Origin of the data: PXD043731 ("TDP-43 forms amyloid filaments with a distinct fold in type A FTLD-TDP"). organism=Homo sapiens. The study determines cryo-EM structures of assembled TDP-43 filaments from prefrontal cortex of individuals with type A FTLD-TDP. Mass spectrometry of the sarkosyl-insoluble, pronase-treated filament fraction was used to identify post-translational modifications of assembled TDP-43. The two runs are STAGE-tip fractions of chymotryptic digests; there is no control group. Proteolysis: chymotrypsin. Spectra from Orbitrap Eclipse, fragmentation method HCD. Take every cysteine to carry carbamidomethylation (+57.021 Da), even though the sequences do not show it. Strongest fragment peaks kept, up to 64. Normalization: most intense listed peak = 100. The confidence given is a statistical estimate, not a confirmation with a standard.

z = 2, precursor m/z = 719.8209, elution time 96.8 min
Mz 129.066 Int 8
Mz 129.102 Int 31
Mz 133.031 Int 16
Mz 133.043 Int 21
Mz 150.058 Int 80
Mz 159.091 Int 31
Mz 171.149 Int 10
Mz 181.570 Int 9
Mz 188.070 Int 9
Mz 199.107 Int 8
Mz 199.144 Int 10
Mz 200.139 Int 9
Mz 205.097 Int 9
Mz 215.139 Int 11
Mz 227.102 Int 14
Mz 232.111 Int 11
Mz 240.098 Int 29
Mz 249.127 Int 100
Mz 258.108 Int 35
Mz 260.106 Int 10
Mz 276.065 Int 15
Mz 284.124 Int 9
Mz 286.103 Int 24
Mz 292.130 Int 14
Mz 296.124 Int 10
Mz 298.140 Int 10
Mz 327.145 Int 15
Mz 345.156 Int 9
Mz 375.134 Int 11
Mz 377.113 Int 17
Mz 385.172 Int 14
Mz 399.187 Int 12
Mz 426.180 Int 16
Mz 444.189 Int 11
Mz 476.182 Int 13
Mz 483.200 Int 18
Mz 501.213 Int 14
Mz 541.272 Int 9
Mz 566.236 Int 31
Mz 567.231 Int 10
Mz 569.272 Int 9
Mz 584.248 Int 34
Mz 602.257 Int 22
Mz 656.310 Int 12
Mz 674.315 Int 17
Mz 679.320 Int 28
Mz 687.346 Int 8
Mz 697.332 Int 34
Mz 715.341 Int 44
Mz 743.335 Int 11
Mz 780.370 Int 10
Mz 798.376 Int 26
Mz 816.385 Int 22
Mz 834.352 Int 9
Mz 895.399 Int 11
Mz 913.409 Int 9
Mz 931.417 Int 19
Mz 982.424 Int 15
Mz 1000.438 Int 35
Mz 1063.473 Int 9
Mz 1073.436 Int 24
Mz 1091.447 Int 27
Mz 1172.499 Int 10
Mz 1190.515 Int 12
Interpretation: EQWGTLTDCVVM - 99%
Modified residues: only the fixed ones; Elemental formula: C61H95N15O21S2; Error: +0.3 ppm; Bond coverage: 10 of 11; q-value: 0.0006; Precursor neutral mass: 1437.627 Da; Cleavage: one end was not made by the enzyme; Order not fixed by the main ion series: E1-Q2
Peaks accounted for: 133.043: immonium C(cam), 150.058: y1, 159.091: immonium W, 171.149: internal VV-CO, 199.144: internal VV, 215.139: internal TL, 232.111: internal CV-CO, 240.098: b2-H2O, 249.127: y2, 258.108: b2, 260.106: internal CV, 276.065: internal DC, 327.145: internal WGT-H2O, 345.156: internal WGT, 375.134: internal DCV, 377.113: internal TDC, 426.180: b3-H2O, 444.189: b3, 476.182: internal TDCV, 483.200: b4-H2O, 501.213: b4, 584.248: b5-H2O, 602.257: b5, 687.346: a6, 697.332: b6-H2O, 715.341: b6, 798.376: b7-H2O, 816.385: b7, 913.409: b8-H2O, 931.417: b8, 1073.436: b9-H2O, 1091.447: b9, 1172.499: b10-H2O, 1190.515: b10